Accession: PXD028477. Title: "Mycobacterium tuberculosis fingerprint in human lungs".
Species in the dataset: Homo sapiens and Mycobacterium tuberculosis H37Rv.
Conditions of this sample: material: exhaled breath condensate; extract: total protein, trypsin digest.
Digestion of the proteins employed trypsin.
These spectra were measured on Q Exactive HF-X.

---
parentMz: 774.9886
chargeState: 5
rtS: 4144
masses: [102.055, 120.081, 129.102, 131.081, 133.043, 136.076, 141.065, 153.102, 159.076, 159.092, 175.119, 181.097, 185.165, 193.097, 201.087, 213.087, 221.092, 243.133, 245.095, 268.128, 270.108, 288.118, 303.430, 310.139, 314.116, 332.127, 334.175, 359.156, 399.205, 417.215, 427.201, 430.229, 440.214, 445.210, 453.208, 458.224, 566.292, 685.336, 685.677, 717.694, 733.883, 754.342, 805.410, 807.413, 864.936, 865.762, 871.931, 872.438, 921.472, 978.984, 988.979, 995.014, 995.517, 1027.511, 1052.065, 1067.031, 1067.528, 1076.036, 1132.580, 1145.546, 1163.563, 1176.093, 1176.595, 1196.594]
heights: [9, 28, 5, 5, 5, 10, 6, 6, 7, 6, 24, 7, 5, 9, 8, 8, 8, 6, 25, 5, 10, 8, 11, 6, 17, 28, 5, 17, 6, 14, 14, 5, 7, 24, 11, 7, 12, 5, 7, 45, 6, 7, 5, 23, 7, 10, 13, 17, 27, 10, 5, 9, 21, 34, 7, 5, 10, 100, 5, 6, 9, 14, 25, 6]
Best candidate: GTEAVGSTFLEAIPM(ox)SLPPDVEFNRPFLC(cam)ILYDR
Confidence in the match: secure, 99%
Monoisotopic mass: 3869.9008 Da | Intensity explained: 79% | Bonds covered: 18 of 33 | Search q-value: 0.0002 | Species: Bos taurus | Order not shown by the fragments: G1-T2, G6-A12, P14-M15, N24-I30, Y32-D33
Assignments:
y1 175.119
y3 453.208
y4 566.292
y11²⁺ 733.883
y12²⁺ 807.413
y13²⁺ 871.931
y14²⁺ 921.472
y15²⁺ 978.984
y16²⁺ 1027.511
y16³⁺ 685.336
y17²⁺ 1076.036
y17³⁺ 717.694
y18²⁺ 1132.580
y19²⁺ 1176.093
y21³⁺ 865.762
b2 159.076
b3 288.118
b4 359.156
b5 458.224
b12 1163.563
y17-H2O²⁺ 1067.031
y17-NH3²⁺ 1067.528
b2-H2O 141.065
b3-H2O 270.108
b5-H2O 440.214
b12-H2O 1145.546
a2 131.081
a5 430.229
EA internal 201.087
PD internal 213.087
LE internal 243.133
PM(ox) internal 245.095
PPD internal 310.139
PM(ox)S-H2O internal 314.116
PM(ox)S internal 332.127
IPM(ox)S internal 445.210
imm E 102.055
imm F 120.081
imm C(cam) 133.043
imm Y 136.076
y13²⁺ M+1 872.438
y19²⁺ M+1 1176.595